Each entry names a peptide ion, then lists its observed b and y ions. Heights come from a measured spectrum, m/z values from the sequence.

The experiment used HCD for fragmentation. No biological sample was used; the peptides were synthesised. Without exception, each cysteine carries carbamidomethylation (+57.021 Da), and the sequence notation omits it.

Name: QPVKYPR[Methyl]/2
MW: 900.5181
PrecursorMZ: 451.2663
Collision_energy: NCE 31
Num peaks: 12
189.135 290 y1
286.187 779 y2
289.176 190 y4++
325.187 20 b3
338.711 70 y5++
357.203 40 b6++
387.237 130 y6++
449.251 999 y3
577.346 659 y4
676.414 879 y5
713.398 60 b6
773.467 50 y6

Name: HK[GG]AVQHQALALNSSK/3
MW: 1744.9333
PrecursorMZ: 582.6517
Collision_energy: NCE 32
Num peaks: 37
147.113 170 y1
234.145 180 y2
275.658 30 b4++
321.177 200 y3
339.688 40 b5++
380.204 270 b2
408.217 559 b6++
435.220 270 y4
451.241 60 b3
466.264 30 y9++
472.246 999 b7++
507.765 689 b8++
534.793 290 y10++
548.304 260 y5
550.310 260 b4
564.307 390 b9++
598.823 20 y11++
599.826 539 b10++
619.341 480 y6
648.357 60 y12++
656.368 230 b11++
678.368 490 b5
683.875 210 y13++
713.389 150 b12++
732.425 509 y7
756.905 50 b13++
800.421 30 b14++
803.462 959 y8
804.944 200 y14++
815.427 310 b6
931.521 310 y9
943.486 30 b7
1014.523 20 b8
1068.580 90 y10
1127.607 20 b9
1196.638 10 y11
1198.644 30 b10

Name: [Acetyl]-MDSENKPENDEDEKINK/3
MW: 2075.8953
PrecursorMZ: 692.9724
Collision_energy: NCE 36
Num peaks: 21
147.113 400 y1
261.156 999 y2
289.085 669 b2
374.240 509 y3
376.117 100 b3
502.335 260 y4
631.377 320 y5
665.810 140 y11++
729.857 120 y12++
746.404 250 y6
786.879 40 y13++
844.351 70 b7
851.400 70 y14++
875.447 160 y7
952.429 60 y16++
973.393 40 b8
990.474 80 y8
1104.517 160 y9
1202.463 50 b10
1233.559 80 y10
1330.612 490 y11

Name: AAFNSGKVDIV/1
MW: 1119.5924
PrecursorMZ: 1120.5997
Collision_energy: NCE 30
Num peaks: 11
290.150 130 b3
404.193 180 b4
491.225 250 b5
548.246 120 b6
573.361 170 y5
630.382 150 y6
676.341 360 b7
775.410 929 b8
890.437 999 b9
978.525 100 y9
1003.521 599 b10

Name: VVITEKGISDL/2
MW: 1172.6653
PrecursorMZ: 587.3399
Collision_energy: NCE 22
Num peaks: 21
132.102 60 y1
199.144 699 b2
247.129 100 y2
312.228 130 b3
334.161 100 y3
413.276 50 b4
488.271 290 y9++
504.266 20 y5
521.793 100 b10++
537.806 30 y10++
542.318 20 b5
632.361 50 y6
670.413 10 b6
727.435 10 b7
761.404 120 y7
840.519 140 b8
862.452 490 y8
927.551 80 b9
975.536 999 y9
1042.578 80 b10
1074.604 50 y10